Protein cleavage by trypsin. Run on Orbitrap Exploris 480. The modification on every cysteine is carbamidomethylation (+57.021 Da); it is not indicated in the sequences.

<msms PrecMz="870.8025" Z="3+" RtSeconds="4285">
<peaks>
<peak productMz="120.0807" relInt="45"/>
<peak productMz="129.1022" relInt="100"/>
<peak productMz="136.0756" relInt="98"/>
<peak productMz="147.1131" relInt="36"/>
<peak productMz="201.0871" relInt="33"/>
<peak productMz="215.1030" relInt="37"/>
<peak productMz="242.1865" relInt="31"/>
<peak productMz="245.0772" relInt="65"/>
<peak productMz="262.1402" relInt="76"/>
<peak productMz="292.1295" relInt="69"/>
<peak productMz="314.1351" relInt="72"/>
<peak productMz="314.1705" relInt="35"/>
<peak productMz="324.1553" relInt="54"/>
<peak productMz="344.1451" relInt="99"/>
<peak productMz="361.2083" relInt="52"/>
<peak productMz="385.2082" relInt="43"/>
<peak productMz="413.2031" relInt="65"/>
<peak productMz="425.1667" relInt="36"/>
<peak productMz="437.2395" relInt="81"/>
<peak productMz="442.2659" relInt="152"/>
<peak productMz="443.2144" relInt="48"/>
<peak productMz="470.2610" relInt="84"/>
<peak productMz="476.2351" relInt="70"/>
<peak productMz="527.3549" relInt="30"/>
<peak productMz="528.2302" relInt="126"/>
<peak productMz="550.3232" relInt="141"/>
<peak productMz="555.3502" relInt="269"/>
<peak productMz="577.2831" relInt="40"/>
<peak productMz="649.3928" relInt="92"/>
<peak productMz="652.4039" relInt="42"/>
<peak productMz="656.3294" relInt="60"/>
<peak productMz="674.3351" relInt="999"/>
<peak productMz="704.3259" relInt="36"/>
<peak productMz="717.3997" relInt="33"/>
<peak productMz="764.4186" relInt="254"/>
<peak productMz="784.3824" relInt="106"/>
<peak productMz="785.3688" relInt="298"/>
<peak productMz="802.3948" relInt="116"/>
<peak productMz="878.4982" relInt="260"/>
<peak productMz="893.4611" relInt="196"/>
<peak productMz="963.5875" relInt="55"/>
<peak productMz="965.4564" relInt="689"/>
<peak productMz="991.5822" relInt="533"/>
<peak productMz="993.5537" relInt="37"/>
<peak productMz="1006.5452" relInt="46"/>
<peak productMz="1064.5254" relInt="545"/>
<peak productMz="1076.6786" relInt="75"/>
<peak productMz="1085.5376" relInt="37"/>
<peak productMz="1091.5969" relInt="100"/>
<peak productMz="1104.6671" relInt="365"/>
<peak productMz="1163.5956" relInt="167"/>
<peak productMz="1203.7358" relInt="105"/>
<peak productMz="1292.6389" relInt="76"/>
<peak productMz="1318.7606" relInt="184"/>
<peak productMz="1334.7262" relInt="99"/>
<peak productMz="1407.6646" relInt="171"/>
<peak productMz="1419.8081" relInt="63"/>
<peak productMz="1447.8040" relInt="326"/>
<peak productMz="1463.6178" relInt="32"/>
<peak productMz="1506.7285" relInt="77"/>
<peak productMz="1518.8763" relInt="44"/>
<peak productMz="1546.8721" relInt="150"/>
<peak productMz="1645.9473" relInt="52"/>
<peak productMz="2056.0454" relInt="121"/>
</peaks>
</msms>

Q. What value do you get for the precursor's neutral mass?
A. M = (m/z − 1.00728) × 3 = 2609.386 Da.

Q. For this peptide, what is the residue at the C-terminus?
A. K (lysine).

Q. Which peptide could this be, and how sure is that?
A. LKAELPPELIVDEVVYQPTDVDK, 99%

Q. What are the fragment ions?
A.
mz,ion
147.1131,y1
262.1402,y2
361.2083,y3
476.2351,y4
577.2831,y5
674.3351,y6
802.3948,y7
965.4564,y8
1064.5254,y9
1163.5956,y10
1292.6389,y11
1407.6646,y12
1506.7285,y13
2056.0454,y18
242.1865,b2
442.2659,b4
555.3502,b5
652.4039,b6
878.4982,b8
991.5822,b9
1104.6671,b10
1203.7358,b11
1318.7606,b12
1447.8040,b13
1546.8721,b14
1645.9473,b15
129.1022,y1-H2O
656.3294,y6-H2O
784.3824,y7-H2O
785.3688,y7-NH3
527.3549,a5
963.5875,a9
1076.6786,a10
1419.8081,a13
1518.8763,a14
201.0871,int. AE
215.1030,int. VD
245.0772,int. DE
292.1295,int. YQ
314.1351,int. PTD
314.1705,int. AEL
324.1553,int. PPE
344.1451,int. VDE
413.2031,int. PTDV
437.2395,int. ELPP
443.2144,int. VDEV
528.2302,int. PTDVD
550.3232,int. PPELI
649.3928,int. PPELIV
136.0756,imm(Y)

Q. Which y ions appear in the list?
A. y1, y2, y3, y4, y5, y6, y7, y8, y9, y10, y11, y12, y13 and y18.

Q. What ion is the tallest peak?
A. m/z 674.3351 corresponds to y6, i.e. the last 6 residues (PTDVDK), charge 1+.

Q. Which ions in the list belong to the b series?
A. b2, b4, b5, b6, b8, b9, b10, b11, b12, b13, b14 and b15.

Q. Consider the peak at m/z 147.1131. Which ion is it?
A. The ion y1 gives the peak at m/z 147.1131; it corresponds to the last residue (K), charge 1+.